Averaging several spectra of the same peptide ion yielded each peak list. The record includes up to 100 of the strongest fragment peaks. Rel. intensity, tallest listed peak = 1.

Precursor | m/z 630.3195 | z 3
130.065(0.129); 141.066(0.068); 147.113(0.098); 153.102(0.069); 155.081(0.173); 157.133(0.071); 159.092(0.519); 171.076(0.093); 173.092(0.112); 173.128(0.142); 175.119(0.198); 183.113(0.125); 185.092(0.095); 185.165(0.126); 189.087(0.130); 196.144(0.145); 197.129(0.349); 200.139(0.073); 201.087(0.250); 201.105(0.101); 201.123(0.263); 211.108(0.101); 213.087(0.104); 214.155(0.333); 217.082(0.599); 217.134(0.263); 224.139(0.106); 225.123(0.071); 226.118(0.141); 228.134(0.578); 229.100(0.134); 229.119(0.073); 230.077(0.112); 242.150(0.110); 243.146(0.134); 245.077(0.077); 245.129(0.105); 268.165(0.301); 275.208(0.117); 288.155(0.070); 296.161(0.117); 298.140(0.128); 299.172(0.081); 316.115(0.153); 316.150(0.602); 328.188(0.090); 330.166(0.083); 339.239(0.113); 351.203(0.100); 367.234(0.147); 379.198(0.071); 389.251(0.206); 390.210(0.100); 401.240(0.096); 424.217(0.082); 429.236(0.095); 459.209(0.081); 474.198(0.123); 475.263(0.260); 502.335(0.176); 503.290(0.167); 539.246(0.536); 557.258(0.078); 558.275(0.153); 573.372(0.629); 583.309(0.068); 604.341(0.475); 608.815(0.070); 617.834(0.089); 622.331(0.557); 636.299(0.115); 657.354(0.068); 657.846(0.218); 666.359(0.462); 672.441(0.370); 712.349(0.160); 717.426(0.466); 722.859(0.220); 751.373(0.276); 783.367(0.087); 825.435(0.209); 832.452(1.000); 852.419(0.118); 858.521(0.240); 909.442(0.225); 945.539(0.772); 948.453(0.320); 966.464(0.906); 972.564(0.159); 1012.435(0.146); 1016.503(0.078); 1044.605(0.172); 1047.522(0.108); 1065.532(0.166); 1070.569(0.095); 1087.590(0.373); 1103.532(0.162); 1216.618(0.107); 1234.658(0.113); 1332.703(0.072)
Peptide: QLAEDPFN[Deamidated]N[Deamidated]WVALNKK
Probability correct: 90%
Other contenders: Q[Deamidated]LAEDPFN[Deamidated]NWVALNKK (confidence 10%)
Too few site-determining ions to place the modification firmly.
Formula: C86H129N21O27
Theoretical neutral mass: 1887.9367 Da
Protein: Small ribosomal subunit protein bS1 (rpsA, P0AG67)
Location: 435-450
Species: Escherichia coli
Residues the ladder does not order: Q1-L2, A3-D5, P6-N9
Matched peaks for the first candidate:
m/z 147.113: y1
m/z 159.092: immonium W
m/z 214.155: a2
m/z 224.139: b2-18
m/z 225.123: b2-17
m/z 242.150: b2
m/z 275.208: y2
m/z 296.161: b3-17
m/z 389.251: y3
m/z 424.217: b4-18
m/z 502.335: y4
m/z 539.246: b5-18
m/z 557.258: b5
m/z 573.372: y5
m/z 636.299: b6-18
m/z 672.441: y6
m/z 783.367: b7-18
m/z 858.521: y7
m/z 1332.703: y11

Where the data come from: The sample was taken from Escherichia coli. Tandem mass spectra were obtained by HCD.